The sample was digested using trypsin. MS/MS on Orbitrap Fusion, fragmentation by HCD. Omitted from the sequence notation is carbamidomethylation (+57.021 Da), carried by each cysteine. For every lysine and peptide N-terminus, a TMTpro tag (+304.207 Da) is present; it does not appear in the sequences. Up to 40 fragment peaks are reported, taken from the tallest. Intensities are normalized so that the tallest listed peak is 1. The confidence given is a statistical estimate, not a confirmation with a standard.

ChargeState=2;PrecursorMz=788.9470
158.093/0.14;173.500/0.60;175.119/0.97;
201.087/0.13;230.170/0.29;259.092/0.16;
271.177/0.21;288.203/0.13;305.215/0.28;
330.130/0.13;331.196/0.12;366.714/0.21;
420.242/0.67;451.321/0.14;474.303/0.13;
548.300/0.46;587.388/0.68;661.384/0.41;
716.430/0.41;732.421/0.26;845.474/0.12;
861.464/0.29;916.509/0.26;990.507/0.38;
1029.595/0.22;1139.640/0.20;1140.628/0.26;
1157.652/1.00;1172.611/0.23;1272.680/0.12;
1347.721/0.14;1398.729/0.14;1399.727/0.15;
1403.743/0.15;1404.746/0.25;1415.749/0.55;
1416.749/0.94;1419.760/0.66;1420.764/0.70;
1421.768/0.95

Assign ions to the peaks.
1157.652 = y10; 175.119 = y1; 587.388 = y5; 420.242 = b1; 548.300 = b2; 716.430 = y6; 661.384 = b3; 990.507 = b6; 861.464 = b5; 305.215 = intact tag; 916.509 = y8; 1140.628 = y10-NH3; 732.421 = b4; 1172.611 = b8-H2O; 1029.595 = y9; 271.177 = y2-NH3; 1139.640 = y10-H2O; 259.092 = int. EE; 158.093 = y1-NH3; 201.087 = int. AE; 288.203 = y2; 474.303 = y4; 330.130 = int. AEE; 845.474 = y7

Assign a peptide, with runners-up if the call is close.
DQLAEELSVLR - 0.99